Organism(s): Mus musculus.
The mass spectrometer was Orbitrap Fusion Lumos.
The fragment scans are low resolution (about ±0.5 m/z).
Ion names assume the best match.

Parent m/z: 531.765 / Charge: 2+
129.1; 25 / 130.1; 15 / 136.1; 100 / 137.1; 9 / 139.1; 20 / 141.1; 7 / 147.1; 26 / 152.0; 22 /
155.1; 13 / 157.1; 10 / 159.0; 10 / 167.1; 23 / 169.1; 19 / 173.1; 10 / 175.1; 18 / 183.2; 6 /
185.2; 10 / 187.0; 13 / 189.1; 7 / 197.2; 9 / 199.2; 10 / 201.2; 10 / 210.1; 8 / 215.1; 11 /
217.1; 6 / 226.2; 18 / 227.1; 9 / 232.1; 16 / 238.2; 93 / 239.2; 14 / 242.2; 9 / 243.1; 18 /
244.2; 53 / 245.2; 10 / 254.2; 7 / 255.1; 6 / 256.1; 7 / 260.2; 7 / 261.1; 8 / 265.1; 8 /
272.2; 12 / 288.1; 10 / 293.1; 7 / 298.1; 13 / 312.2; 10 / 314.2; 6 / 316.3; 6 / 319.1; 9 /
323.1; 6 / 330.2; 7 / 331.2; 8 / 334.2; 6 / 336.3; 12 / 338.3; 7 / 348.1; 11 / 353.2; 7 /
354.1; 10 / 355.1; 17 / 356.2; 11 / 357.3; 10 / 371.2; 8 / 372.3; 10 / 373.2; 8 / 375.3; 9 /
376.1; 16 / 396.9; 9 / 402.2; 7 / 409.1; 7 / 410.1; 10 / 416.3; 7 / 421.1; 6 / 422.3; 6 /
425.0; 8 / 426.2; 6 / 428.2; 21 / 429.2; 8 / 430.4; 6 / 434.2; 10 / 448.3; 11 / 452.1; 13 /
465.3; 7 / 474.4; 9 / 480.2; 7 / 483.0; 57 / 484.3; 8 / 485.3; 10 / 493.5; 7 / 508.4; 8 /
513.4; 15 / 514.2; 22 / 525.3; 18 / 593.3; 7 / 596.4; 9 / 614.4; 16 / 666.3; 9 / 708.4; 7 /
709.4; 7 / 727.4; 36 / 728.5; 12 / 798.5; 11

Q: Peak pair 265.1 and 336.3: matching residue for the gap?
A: The interval measures 71.2 and matches alanine (A), residue mass 71.0.

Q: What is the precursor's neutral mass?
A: First m/z − 1.00728, then × 2: 1061.515 Da.

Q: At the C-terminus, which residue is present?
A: K = lysine.

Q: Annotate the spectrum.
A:
  147.1 y1 +K
  244.2 y2 +P
  372.3 y3 +Q
  485.3 y4 +I
  614.4 y5 +E
  727.4 y6 +L
  798.5 y7 +A
  265.1 b2 +S[Phospho]P
  336.3 b3 +A
  129.1 y1-H2O
  226.2 y2-H2O
  167.1 b2-H3PO4
  238.2 b3-H3PO4
  480.2 b5-H3PO4
  593.3 b6-H3PO4
  483.0 parent-H3PO4²⁺
  728.5 y6 iso1

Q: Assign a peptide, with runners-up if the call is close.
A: S[Phospho]PALEIQPK
Estimated probability: 0.99

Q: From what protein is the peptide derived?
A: Zinc finger ZZ-type and EF-hand domain-containing protein 1 (Zzef1, Q5SSH7), residues 1488 to 1496.